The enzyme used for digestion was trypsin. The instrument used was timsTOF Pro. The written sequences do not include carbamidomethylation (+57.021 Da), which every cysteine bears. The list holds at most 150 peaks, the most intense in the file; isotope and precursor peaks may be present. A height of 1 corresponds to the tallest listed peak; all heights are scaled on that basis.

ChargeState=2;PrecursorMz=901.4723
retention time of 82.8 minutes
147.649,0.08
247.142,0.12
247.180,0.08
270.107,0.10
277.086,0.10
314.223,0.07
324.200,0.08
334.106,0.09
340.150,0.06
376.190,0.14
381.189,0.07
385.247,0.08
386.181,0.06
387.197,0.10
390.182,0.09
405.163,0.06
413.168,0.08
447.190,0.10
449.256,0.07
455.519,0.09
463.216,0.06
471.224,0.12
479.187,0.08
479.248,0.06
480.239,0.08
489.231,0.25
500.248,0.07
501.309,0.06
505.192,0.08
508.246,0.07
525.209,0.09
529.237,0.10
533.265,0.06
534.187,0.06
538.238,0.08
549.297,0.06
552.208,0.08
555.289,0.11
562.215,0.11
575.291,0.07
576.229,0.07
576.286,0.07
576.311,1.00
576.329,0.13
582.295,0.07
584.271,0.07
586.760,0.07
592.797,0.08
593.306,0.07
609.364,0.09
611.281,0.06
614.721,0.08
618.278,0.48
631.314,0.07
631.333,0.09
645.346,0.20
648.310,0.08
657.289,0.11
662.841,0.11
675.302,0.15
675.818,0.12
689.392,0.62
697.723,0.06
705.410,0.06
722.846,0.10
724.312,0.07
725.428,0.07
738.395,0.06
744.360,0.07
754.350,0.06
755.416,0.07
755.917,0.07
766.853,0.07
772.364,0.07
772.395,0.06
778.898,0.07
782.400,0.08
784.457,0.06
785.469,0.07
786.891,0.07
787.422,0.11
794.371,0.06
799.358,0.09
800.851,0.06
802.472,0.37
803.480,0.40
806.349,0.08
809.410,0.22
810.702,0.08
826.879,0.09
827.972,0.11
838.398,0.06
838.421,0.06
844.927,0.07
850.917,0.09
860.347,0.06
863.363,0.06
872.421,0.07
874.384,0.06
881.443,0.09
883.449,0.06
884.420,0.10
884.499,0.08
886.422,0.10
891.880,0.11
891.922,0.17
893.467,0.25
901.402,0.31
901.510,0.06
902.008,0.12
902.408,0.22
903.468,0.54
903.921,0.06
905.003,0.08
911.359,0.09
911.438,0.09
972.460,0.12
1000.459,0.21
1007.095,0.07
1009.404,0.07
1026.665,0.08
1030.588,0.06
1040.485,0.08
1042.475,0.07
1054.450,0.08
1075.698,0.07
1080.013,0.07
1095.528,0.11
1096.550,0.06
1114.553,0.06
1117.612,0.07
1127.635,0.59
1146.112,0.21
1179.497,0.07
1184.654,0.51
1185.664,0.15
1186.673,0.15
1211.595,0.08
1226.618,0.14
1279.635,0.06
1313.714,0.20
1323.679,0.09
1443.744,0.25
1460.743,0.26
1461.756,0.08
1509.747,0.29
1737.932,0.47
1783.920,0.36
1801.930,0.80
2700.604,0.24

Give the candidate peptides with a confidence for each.
- LDIM[Oxidation]EGPEVLLSLNSR (99%)

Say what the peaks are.
376.190 y3, 576.311 y5, 689.392 y6, 802.472 y7, 1030.588 y9, 1127.635 y10, 1184.654 y11, 1313.714 y12, 1460.743 y13, 787.422 y14++, 844.927 y15++, 489.231 b4, 618.278 b5, 675.302 b6, 772.364 b7, 1000.459 b9, 1226.618 b11, 784.457 y7-H2O, 884.499 y8-NH3, 755.416 y14-CH4SO++, 778.898 y14-NH3++, 471.224 b4-H2O, 657.289 b6-H2O, 754.350 b7-H2O, 1095.528 b10-H2O, 744.360 a7, 972.460 a9, 1801.930 prec, 334.106 int. M[Oxidation]EG, 413.168 int. EGPE, 447.190 int. IM[Oxidation]EG, 505.192 int. DIM[Oxidation]E, 755.917 y14-CH4SO++ iso1, 1185.664 y11 iso1, 1186.673 y11 iso2, 1461.756 y13 iso1

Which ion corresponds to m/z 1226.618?
The peak at m/z 1226.618 belongs to b11, i.e. the first 11 residues (LDIMEGPEVLL), charge 1+.

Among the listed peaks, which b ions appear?
b4, b5, b6, b7, b9 and b11.